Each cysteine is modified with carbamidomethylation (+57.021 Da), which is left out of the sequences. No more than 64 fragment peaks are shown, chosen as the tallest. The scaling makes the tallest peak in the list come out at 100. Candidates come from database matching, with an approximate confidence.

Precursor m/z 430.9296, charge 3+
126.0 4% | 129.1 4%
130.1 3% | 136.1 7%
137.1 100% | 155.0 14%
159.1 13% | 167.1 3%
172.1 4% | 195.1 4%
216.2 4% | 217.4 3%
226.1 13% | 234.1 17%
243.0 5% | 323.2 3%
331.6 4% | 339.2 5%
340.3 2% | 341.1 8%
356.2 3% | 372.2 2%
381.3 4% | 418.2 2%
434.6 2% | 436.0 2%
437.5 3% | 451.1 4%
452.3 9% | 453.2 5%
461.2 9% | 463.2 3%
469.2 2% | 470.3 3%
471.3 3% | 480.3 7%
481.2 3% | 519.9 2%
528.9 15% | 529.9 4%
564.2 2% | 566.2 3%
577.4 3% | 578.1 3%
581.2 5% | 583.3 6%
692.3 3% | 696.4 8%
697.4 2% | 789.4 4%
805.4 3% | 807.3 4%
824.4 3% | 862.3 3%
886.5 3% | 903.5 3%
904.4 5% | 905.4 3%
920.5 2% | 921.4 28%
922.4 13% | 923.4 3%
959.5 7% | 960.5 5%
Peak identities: y1 +K[+8.0142] = 155.0, y2 +W = 341.1, y3 +Q = 469.2, y4 +N = 583.3, y5 +I = 696.4, y6 +Q = 824.4, y7 +P = 921.4, y7++ = 461.2, b2 +K[+8.0142]P = 234.1, y1-H2O = 137.1, y4-NH3 = 566.2, y7-H2O++ or y3-NH3 = 452.3, W immonium = 159.1, y5 isotope = 697.4, y7 isotope = 922.4
Assignment: K[+8.0142]PK[+8.0142]PQINQWK[+8.0142]
How sure: 0.99
Modifications: a heavy SILAC label on K1, a heavy SILAC label on K3 and a heavy SILAC label on K10
Molecular formula: C41[13C]18H95N11[15N]6O14
Matched intensity: 54%
Bond coverage: 8 of 9
Measured neutral mass: 1289.767 Da

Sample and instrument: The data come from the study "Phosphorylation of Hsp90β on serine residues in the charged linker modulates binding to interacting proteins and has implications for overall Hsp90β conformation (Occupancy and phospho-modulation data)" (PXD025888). Material from Homo sapiens was analysed. For these measurements the instrument was Orbitrap Fusion. Low-resolution MS/MS; allow 0.5 m/z on fragment masses.